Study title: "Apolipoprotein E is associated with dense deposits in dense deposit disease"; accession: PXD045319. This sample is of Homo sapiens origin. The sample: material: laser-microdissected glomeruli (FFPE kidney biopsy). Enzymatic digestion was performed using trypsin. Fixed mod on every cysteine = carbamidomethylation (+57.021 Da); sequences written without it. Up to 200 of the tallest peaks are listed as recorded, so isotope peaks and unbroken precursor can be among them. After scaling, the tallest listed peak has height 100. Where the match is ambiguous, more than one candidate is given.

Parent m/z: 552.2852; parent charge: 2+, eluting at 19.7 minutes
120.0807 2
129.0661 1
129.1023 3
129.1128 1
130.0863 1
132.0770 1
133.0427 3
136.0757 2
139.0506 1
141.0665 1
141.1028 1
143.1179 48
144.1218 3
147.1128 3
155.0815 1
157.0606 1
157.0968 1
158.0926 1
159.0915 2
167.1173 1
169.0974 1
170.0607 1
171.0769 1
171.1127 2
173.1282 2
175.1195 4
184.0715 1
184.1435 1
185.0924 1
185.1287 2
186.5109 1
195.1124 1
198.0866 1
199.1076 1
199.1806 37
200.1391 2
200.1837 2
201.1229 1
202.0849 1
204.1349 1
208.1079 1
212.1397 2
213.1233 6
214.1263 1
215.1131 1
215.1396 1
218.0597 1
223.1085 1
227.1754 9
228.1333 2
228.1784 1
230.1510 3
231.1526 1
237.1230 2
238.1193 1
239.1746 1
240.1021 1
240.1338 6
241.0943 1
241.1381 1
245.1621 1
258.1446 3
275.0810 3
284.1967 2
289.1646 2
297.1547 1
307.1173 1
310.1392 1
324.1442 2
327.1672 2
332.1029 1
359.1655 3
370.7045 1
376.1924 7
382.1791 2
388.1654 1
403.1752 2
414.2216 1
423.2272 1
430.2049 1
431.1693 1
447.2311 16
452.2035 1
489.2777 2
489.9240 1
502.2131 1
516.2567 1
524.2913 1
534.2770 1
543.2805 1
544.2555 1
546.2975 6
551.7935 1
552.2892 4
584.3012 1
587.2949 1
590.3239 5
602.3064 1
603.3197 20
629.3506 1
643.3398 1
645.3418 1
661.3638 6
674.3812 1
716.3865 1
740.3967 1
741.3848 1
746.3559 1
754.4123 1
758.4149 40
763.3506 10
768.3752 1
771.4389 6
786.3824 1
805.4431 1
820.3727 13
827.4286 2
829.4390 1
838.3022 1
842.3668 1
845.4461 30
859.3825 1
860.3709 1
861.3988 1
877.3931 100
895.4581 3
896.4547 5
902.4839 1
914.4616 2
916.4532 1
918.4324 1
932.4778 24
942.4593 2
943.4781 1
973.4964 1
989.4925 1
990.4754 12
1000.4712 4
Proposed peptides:
* LLGGCGVASGGR (prob. 0.99)
Modified residues: only the fixed ones; Calculated monoisotopic mass: 1102.5553 Da; Error: +0.5 ppm; Cleavages seen: 10 of 11; Protein: Tensin-2 (TNS2, Q63HR2); Position in protein: 544-555; Protein's organism: Homo sapiens; Order not shown by the fragments: none
Ion assignments: 129.1023 internal GV-CO, 129.1128 immonium R, 133.0427 immonium C(cam), 143.1179 internal LG-CO, 144.1218 internal LG-CO iso1, 157.0968 internal GV, 158.0926 y1-NH3, 171.1127 internal LG, 175.1195 y1, 199.1806 a2, 200.1837 a2 iso1, 215.1131 y2-NH3, 218.0597 internal GC, 227.1754 b2, 228.1333 internal LGG, 228.1784 b2 iso1, 240.1338 internal VAS-H2O, 241.1381 internal VAS-H2O iso1, 258.1446 internal VAS, 275.0810 internal GGC, 284.1967 b3, 289.1646 y3, 332.1029 internal GGCG, 359.1655 y4-NH3, 376.1924 y4, 382.1791 y8++, 388.1654 internal LGGC, 430.2049 y5-NH3, 447.2311 y5, 543.2805 parent-H2O++, 546.2975 y6, 603.3197 y7, 763.3506 y8, 820.3727 y9, 859.3825 y10-H2O, 860.3709 y10-NH3, 877.3931 y10, 990.4754 y11